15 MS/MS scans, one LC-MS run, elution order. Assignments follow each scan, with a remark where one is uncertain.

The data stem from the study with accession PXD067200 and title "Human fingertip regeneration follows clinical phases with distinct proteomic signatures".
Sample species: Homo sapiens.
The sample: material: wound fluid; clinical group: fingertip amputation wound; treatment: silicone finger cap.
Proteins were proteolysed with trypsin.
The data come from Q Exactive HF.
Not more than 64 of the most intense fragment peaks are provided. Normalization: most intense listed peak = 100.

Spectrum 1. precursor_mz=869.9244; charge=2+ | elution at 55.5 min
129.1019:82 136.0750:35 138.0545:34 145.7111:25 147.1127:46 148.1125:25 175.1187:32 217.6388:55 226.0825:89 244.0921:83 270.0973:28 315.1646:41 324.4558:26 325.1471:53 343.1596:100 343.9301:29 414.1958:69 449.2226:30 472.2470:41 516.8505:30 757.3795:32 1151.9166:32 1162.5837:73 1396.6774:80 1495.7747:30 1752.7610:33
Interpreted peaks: y1 +K (147.11); y10 (1162.58); y12 +AY (1396.68); b2 +(ac)-NS (244.09); b3 +V (343.16); b4 +A (414.20); y1-H2O (129.10); b2-H2O (226.08); b3-H2O (325.15); a3 (315.16); Imm-Y (136.08)
Candidate: (ac)-NSVAYMDQQTGNLKK
Probability: 0.40
Other candidates: anything else (confidence 0.60)
Precursor neutral mass: 1737.834 Da

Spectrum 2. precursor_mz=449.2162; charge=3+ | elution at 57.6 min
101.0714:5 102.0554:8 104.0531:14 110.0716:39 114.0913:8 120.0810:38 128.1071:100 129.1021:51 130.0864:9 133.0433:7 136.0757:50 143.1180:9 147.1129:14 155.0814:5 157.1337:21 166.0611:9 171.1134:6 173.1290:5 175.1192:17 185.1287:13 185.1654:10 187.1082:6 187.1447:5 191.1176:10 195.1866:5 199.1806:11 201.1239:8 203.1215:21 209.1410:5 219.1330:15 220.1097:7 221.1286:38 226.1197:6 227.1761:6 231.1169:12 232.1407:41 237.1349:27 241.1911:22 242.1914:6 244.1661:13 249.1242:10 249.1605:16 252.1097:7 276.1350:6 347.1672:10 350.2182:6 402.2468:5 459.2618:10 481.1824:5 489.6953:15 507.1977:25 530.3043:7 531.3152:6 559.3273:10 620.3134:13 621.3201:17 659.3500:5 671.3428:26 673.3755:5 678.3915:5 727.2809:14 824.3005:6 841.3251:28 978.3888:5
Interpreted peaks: y1 +R (175.12); y2 +G (232.14); y3 +D (347.17); y4 +C(cam) (507.20); y6 +GY (727.28); y7 +N (841.33); y8 +H (978.39); y8²⁺ (489.70); y7-NH3 (824.30); y8-NH3²⁺ (481.18); b6-NH3 (659.35); a1 (128.11); a2 (241.19); int IVH (350.22); Imm-H (110.07); Imm-C(cam) (133.04); Imm-Y (136.08)
Candidate: (ac)-LIVHNGYC(cam)DGR
Probability: 0.55
Other candidates: anything else (confidence 0.45)
Precursor neutral mass: 1344.627 Da

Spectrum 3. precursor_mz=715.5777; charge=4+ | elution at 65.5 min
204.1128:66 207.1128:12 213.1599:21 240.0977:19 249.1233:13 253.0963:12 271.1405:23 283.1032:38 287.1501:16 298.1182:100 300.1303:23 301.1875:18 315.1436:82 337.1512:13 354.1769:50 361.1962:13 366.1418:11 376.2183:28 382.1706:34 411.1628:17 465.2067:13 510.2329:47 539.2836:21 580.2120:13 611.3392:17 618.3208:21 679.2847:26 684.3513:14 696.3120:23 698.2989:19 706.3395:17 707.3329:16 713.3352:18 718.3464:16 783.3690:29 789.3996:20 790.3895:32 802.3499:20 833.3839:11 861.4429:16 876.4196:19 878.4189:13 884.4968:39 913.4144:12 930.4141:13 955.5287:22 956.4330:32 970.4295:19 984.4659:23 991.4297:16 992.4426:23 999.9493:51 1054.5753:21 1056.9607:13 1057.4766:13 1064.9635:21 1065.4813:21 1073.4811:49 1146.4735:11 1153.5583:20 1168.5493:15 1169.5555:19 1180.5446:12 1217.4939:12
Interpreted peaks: y3 +TQK (376.22); y4 +Y (539.28); y6 +NH (790.39); y7 +H(cam) (984.47); y12²⁺ (783.37); y14²⁺ +SV (876.42); y15²⁺ +C(cam) (956.43); y16²⁺ +S (999.95); y17²⁺ +F (1073.48); b2 +WQ (315.14); y16-NH3²⁺ (991.43); y17-NH3²⁺ (1064.96); b2-NH3 (298.12); b6-H2O (696.31); b8-H2O (930.41); a2 (287.15); int GNV (271.14)
Candidate: WQEGNVFSC(cam)SVMHEALH(cam)NHYTQK
Probability: 0.35
Other candidates: anything else (confidence 0.65)
Precursor neutral mass: 2858.282 Da

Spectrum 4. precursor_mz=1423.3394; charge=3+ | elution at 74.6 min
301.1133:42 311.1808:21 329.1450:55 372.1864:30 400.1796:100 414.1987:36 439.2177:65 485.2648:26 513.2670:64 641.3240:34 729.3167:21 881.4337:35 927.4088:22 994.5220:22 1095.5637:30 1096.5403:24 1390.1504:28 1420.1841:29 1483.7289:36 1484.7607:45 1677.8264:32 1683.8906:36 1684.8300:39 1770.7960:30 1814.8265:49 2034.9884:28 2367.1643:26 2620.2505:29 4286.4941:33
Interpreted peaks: no ion series assigned
Candidate: unknown
Precursor neutral mass: 4266.996 Da

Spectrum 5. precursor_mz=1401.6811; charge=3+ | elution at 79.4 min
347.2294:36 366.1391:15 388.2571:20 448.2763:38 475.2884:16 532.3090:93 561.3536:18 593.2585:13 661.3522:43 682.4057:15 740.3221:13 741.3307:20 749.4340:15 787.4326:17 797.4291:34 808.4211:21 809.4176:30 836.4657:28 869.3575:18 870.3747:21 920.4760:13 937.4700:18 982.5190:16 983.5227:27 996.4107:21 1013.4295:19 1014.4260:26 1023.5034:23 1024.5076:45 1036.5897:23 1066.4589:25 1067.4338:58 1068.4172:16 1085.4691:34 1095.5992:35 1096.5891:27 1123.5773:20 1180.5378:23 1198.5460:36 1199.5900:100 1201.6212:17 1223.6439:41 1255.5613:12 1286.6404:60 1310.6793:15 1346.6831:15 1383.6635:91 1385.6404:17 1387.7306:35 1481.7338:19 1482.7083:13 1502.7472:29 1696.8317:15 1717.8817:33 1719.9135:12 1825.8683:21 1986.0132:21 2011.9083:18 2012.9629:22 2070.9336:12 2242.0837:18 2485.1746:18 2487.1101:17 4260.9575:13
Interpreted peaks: y3 +LSK (347.23); y4 +T (448.28); y5 +L (561.35); y7 +ST (749.43); y8 +S (836.47); y9²⁺ +L (475.29); y10 +S (1036.59); y13 +STY (1387.73); y14 +D (1502.75); y16 +SK (1717.88); b9 (1096.59); b13 (1482.71); b18 (2012.96)
Candidate: (ac)-VQWKVDNALQSGNSQESVTEQDSKDSTYSLSSTLTLSK
Probability: 0.15
Other candidates: VQWK(ac)VDNALQSGNSQESVTEQDSKDSTYSLSSTLTLSK (confidence 0.15); anything else (confidence 0.70)
Precursor neutral mass: 4202.021 Da

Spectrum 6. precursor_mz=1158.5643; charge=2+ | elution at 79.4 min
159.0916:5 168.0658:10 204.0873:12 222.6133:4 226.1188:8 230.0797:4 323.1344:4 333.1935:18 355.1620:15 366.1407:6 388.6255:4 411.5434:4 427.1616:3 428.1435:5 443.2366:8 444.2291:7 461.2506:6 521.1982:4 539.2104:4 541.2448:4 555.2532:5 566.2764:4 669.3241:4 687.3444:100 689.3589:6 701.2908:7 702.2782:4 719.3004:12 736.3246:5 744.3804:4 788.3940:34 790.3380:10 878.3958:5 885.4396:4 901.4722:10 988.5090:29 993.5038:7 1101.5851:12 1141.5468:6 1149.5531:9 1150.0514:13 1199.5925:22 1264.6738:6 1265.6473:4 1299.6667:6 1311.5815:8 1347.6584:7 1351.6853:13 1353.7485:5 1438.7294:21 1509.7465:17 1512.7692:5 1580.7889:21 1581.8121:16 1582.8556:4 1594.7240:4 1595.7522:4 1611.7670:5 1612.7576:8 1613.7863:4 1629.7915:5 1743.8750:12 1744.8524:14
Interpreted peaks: y2 +WK (333.19); y3 +Q (461.25); y5 +PE (687.34); y6 +T (788.39); y7 +L (901.47); y8 +S (988.51); y9 +L (1101.59); y10 +Y (1264.67); y11 +S (1351.69); y12 +S (1438.73); y13 +A (1509.75); y14 +A (1580.79); y15 +Y (1743.88); y17²⁺ +NK (993.50); b6 (736.32); b8 +AA (878.40); b15 (1629.79); y3-H2O (443.24); y3-NH3 (444.23); y5-H2O (669.32); b4-H2O (427.16); b4-NH3 (428.14); b5-H2O (555.25); b6-NH3 (719.30); b7-NH3 (790.34); b12-NH3 (1311.58); b15-H2O (1611.77); b15-NH3 (1612.76); p-H2O²⁺ (1149.55); p-NH3²⁺ (1150.05); int PEQ (355.16); Imm-W (159.09)
Candidate: QSN(deam)NKYAASSYLSLTPEQWK
Probability: 0.90
Other candidates: QSNN(deam)KYAASSYLSLTPEQWK (confidence 0.05)
Precursor neutral mass: 2315.114 Da; Order not shown by the fragments: Q1-N3, N4-K5, P16-E17, W19-K20

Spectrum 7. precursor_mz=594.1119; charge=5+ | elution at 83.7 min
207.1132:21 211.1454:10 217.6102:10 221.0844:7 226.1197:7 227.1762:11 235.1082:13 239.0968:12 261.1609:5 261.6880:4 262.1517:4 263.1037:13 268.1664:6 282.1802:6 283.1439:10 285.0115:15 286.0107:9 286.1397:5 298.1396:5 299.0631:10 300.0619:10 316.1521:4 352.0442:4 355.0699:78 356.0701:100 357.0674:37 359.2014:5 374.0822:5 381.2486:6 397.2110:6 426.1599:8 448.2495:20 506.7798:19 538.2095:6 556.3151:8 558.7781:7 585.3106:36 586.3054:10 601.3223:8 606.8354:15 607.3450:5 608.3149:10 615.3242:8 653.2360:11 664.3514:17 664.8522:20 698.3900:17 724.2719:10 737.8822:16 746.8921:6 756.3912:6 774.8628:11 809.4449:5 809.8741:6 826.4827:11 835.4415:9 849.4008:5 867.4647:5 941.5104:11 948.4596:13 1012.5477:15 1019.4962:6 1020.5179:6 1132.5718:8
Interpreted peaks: y2 +SR (262.15); y4 +SV (448.25); y5 +H (585.31); y6 +I (698.39); y7 +K (826.48); y8 +D (941.51); y9 +A (1012.55); y9²⁺ (506.78); y10²⁺ +V (556.32); y11²⁺ +T (606.84); y12²⁺ +D (664.35); y13²⁺ +F (737.88); b4 (381.25); b9 (948.46); b12²⁺ +PIG (608.31); b13²⁺ +L (664.85); int PIG (268.17); int PLA (282.18); int VAD (286.14); int DTV-H2O (298.14); int DTV (316.15)
Candidate: VPLADM(ox)PHAPIGLYFDTVADKIHSVSR selected as M+1
Probability: 0.90
Precursor neutral mass: 2965.523 Da (M+1 peak); Order not shown by the fragments: V1-A4, D5-A9, P10-G12, S24-V25, S26-R27

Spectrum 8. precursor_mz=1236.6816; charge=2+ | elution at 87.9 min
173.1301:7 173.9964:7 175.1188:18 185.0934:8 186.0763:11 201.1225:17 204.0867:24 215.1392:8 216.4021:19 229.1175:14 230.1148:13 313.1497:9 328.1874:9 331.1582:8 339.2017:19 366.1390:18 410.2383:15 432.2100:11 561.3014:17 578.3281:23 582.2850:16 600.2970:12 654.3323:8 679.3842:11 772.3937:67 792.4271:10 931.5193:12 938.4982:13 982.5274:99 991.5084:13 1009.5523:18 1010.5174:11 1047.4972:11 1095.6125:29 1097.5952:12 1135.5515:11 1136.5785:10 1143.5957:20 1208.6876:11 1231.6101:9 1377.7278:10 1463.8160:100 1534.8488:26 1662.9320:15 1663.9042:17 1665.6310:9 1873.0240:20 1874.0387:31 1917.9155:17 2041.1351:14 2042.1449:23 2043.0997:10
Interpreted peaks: y1 +R (175.12); y7 (772.39); y9 +PL (982.53); y10 +L (1095.61); y11 +I (1208.69); y14 +PSA (1463.82); y15 +A (1534.85); y16 +Q (1662.93); y18 +PI (1873.02); y20 +PA (2041.14); b3 +TTQ (331.16); b4 +T (432.21); b6 +PA (600.30); b9 +PIQ (938.50); b14 (1377.73); b2-H2O (185.09); b3-H2O (313.15); b6-H2O (582.29); b8-H2O (792.43); b10-H2O (991.51); int VE-CO (201.12); int VE (229.12); int TQ (230.11); int PIQ (339.20); int APIQ (410.24); int PAPIQA (578.33); y18 iso1 (1874.04); y20 iso1 (2042.14)
Candidate: TTQTPAPIQAPSAILPLPGQSVER
Probability: 0.90
Precursor neutral mass: 2471.349 Da; Order not shown by the fragments: T1-Q3, P5-A6, P7-I8, P11-A13, P16-L17, P18-E23

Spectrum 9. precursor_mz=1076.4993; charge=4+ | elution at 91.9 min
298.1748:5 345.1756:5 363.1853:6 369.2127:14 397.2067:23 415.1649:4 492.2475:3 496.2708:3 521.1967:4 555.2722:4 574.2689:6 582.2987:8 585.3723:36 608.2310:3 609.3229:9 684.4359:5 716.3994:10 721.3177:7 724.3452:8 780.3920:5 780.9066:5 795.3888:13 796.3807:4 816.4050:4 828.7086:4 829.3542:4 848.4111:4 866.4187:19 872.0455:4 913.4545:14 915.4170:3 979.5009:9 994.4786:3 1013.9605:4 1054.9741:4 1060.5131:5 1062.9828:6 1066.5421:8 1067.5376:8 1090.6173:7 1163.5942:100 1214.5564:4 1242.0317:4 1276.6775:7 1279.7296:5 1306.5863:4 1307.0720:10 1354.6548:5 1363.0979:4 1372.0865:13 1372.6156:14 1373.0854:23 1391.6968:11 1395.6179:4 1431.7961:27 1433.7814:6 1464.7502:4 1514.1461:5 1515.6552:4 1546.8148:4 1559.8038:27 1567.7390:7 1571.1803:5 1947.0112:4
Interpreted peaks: y3 +ESK (363.19); y5 +FV (609.32); y6 +D (724.35); y7 +A (795.39); y8 +A (866.42); y9 +L (979.50); y10 +S (1066.54); y11 +P (1163.59); y11²⁺ (582.30); y12 +L (1276.68); y13 +D (1391.70); y15 +PA (1559.80); y15²⁺ (780.39); b16²⁺ (1013.96); b20³⁺ (828.71); b21²⁺ +E (1307.07); b22²⁺ +M (1372.62); b22³⁺ (915.42); b25²⁺ +PAD (1514.15); y3-H2O (345.18); y8-H2O (848.41); b6-NH3²⁺ (415.16); b17-NH3²⁺ (1054.97); int LPS (298.17); int PSLA (369.21); int PADL (397.21); int PSLAAD (555.27); y10 iso1 (1067.54)
Candidate: EC(cam)C(cam)EK(me3)PLLEKSHC(cam)IAEVENDEMPADLPSLAADFVESK
Probability: 0.20
Other candidates: EC(cam)C(cam)EKPLLEK(me3)SHC(cam)IAEVENDEMPADLPSLAADFVESK (confidence 0.15); anything else (confidence 0.65)
Precursor neutral mass: 4301.968 Da

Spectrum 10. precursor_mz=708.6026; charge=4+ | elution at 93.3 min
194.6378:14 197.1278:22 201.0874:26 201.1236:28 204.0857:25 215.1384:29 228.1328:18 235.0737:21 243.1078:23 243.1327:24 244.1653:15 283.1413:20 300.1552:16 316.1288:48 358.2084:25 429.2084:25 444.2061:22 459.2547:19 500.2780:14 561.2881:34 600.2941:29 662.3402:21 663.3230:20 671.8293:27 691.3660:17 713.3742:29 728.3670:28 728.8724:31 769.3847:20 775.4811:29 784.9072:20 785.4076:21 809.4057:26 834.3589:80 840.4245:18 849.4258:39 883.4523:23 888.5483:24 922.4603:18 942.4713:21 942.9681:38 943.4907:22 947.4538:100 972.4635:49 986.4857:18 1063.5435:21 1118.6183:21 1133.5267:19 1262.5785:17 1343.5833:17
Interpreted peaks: no ion series assigned
Candidate: unidentified
Precursor neutral mass: 2830.381 Da

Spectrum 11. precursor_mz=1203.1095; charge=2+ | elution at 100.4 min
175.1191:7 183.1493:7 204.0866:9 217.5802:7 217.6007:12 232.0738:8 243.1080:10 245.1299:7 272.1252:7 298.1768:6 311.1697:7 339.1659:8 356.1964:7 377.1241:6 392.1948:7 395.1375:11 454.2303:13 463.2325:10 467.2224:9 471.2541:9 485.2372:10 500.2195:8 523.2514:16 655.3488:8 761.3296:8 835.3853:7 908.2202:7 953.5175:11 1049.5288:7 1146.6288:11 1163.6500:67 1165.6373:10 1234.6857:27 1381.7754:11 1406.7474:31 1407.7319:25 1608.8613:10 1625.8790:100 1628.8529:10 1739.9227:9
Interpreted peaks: y6 (655.35); y9 +GLQ (953.52); y11 +PL (1163.65); y12 +A (1234.69); y13 +F (1381.78); y15 +PF (1625.88); b3 +AEA (272.13); y11-NH3 (1146.63); y15-NH3 (1608.86); b7-H2O (761.33); int AC(cam) (232.07); int PF (245.13); int SLP (298.18); int PFF (392.19); int C(cam)FS (395.14); int PFFA (463.23)
Candidate: AEAC(cam)FSLPFFAPLGLQGSINHK selected as M+1
Probability: 0.90
Precursor neutral mass: 2404.204 Da (M+1 peak); Order not shown by the fragments: A1-A3, C4-L7, P8-F9, P12-L13, G14-Q16, G17-K22

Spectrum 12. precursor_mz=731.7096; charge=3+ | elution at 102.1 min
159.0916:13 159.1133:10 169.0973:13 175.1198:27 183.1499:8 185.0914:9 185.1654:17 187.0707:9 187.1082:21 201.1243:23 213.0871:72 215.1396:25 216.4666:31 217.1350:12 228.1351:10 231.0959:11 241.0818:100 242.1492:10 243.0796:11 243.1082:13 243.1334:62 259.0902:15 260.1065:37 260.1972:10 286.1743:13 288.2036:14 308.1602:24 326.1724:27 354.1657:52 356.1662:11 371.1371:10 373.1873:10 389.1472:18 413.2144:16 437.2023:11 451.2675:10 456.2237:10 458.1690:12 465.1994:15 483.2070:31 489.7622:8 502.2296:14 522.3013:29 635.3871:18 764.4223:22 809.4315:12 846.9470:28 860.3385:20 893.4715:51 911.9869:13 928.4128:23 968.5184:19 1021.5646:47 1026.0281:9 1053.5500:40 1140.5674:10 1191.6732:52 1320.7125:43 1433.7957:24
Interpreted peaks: y1 +R (175.12); y3 +LY (451.27); y4 +A (522.30); y5²⁺ +E (326.17); y6 +I (764.42); y7 +E (893.47); b2 +EI (243.13); a2 (215.14)
Candidate: EISELQSQQKQEIEALYR selected as M+1
Probability: 0.50
Other candidates: EISELQSQ(deam)QKQEIEALYR (confidence 0.05); EISELQ(deam)SQQKQEIEALYR (confidence 0.05); EISELQSQQ(deam)KQEIEALYR (confidence 0.05); anything else (confidence 0.35)
Precursor neutral mass: 2192.107 Da (M+1 peak)

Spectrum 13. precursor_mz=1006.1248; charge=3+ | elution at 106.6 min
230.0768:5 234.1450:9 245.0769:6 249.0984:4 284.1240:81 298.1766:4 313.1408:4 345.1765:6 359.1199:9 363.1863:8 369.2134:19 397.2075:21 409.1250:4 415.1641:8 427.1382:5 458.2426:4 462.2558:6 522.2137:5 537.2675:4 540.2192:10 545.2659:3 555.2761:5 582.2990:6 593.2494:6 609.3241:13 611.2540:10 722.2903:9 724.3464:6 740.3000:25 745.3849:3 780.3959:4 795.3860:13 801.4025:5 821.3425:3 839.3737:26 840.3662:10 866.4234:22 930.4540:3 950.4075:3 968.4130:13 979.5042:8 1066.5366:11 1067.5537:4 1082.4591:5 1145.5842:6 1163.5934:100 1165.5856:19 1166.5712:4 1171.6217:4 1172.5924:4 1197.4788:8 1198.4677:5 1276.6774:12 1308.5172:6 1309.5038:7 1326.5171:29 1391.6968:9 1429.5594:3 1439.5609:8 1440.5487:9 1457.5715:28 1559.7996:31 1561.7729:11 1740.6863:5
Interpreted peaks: y2 +SK (234.15); y3 +E (363.19); y4 +V (462.26); y5 +F (609.32); y6 +D (724.35); y7 +A (795.39); y8 +A (866.42); y9 +L (979.50); y10 +S (1066.54); y11 +P (1163.59); y11²⁺ (582.30); y12 +L (1276.68); y13 +D (1391.70); y15 +PA (1559.80); y15²⁺ (780.40); b3 +(ac)-SHC(cam) (427.14); b4 +I (540.22); b5 +A (611.25); b6 +E (740.30); b7 +V (839.37); b8 +E (968.41); b9 +N (1082.46); b10 +D (1197.48); b11 +E (1326.52); b12 +M (1457.57); b15 +PAD (1740.69); y3-H2O (345.18); y11-H2O (1145.58); b2-H2O (249.10); b3-H2O (409.13); b4-H2O (522.21); b5-H2O (593.25); b6-H2O (722.29); b8-H2O (950.41); b11-H2O (1308.52); b11-NH3 (1309.50); b12-H2O (1439.56); b12-NH3 (1440.55); a12 (1429.56); int ND (230.08); int DE (245.08); int PAD (284.12); int LPS (298.18); int END (359.12); int PSLA (369.21); int PADL (397.21); int MPAD (415.16); int PSLAAD (555.28)
Candidate: (ac)-SHC(cam)IAEVENDEMPADLPSLAADFVESK
Probability: 0.90
Precursor neutral mass: 3015.353 Da; Order not shown by the fragments: S1-C3, P13-A14, S26-K27

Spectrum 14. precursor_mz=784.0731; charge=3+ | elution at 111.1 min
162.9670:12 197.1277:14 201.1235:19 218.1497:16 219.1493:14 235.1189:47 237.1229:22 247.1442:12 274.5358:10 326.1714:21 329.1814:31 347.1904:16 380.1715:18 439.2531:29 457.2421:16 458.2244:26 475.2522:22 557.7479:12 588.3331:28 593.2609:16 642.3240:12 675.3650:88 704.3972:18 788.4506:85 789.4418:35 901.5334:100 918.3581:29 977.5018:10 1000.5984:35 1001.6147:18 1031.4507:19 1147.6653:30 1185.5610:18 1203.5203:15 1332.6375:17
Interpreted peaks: y2 +AK (218.15); y3 +E (347.19); y4 +Q (475.25); y5 +L (588.33); y6 +S (675.37); y7 +I (788.45); y8 +L (901.53); y9 +V (1000.60); y10 +F (1147.67); b8 (918.36); b9 +L (1031.45); b11 +TA (1203.52); y2-NH3 (201.12); y3-H2O (329.18); y4-H2O (457.24); y4-NH3 (458.22); b10-H2O²⁺ (557.75); b11-H2O²⁺ (593.26); int FV-CO (219.15); int FV (247.14)
Candidate: N(deam)NNEKDMALTAFVLISLQEAK
Probability: 0.40
Other candidates: NN(deam)NEKDMALTAFVLISLQEAK (confidence 0.35); NNN(deam)EKDMALTAFVLISLQEAK (confidence 0.15)
Precursor neutral mass: 2349.197 Da

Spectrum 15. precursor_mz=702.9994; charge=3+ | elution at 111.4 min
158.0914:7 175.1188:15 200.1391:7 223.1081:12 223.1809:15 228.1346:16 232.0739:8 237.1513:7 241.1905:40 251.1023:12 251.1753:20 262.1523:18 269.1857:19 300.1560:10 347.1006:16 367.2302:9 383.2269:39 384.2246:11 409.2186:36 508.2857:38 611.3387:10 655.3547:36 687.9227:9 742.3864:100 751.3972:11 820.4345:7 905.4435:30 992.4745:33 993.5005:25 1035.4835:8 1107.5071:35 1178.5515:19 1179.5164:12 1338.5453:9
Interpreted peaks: y1 +R (175.12); y2 +S (262.15); y3 +F (409.22); y4 +V (508.29); y5 +F (655.35); y6 +S (742.39); y7 +Y (905.44); y8 +S (992.47); y9 +D (1107.51); y10 +A (1178.55); b2 +(ac)-LL (269.19); b3 +N (383.23); b5 +LD (611.34); y1-NH3 (158.09); b2-H2O (251.18); b7-H2O (751.40); a2 (241.19); int LN-CO (200.14); int SY-CO (223.11); int LN (228.13); int C(cam)A (232.07); int SY (251.10); int C(cam)AD (347.10)
Candidate: (ac)-LLNLDGTC(cam)ADSYSFVFSR
Probability: 0.85
Other candidates: anything else (confidence 0.15)
Precursor neutral mass: 2105.976 Da; Order not shown by the fragments: L1-L2, L4-D5, G6-C8